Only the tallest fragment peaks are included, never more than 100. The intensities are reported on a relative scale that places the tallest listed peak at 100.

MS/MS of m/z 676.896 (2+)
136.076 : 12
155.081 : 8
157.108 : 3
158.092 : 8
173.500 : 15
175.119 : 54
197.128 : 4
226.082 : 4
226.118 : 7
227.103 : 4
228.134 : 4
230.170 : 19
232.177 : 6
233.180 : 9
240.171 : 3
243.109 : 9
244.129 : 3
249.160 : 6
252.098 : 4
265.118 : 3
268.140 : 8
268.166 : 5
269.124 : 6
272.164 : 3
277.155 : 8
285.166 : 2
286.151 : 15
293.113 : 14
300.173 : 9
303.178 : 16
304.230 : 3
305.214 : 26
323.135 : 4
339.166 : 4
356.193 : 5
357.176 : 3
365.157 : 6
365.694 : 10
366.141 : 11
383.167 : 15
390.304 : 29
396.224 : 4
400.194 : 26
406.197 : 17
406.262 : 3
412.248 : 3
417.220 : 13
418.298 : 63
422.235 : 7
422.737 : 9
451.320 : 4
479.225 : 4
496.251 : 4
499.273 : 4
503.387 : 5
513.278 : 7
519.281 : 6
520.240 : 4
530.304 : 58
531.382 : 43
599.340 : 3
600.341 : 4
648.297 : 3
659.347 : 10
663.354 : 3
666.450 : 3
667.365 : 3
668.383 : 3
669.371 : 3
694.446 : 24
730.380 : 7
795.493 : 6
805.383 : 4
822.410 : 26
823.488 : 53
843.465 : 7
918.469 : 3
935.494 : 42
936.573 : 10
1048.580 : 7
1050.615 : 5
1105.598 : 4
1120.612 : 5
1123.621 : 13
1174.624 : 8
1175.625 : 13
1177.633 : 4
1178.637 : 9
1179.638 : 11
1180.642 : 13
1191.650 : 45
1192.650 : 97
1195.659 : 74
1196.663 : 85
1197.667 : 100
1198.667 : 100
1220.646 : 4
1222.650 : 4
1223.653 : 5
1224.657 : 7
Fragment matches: {"y1 +R": 175.119, "y2 +Q": 303.178, "y3 +N": 417.220, "y4 +I": 530.304, "y5 +E": 659.347, "y6 +Y": 822.410, "y7 +L": 935.494, "b1 +[TMTpro]-L": 418.298, "b2 +L": 531.382, "b3 +Y": 694.446, "b4 +E": 823.488, "b5 +I": 936.573, "b6 +N": 1050.615, "y1-H2O": 157.108, "y1-NH3": 158.092, "y2-H2O": 285.166, "y2-NH3": 286.151, "y3-NH3": 400.194, "y4-NH3": 513.278, "y6-NH3": 805.383, "y7-NH3": 918.469, "a1": 390.304, "a2": 503.387, "a3": 666.450, "a4": 795.493, "prec-NH3++": 668.383, "int EIN-H2O": 339.166, "int INQ": 356.193, "int EIN": 357.176, "int LYE": 406.197, "int LYEI": 519.281, "int YEIN": 520.240, "imm(Y)": 136.076, "whole tag": 305.214}
Matches: {"[TMTpro]-LLYEINQR": "70%"}

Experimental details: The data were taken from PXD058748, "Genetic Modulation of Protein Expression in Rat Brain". The analysed material came from Rattus norvegicus. Recorded for this sample: material: whole brain. Digest: trypsin. The measurements used Orbitrap Fusion as the mass spectrometer and HCD for fragmentation.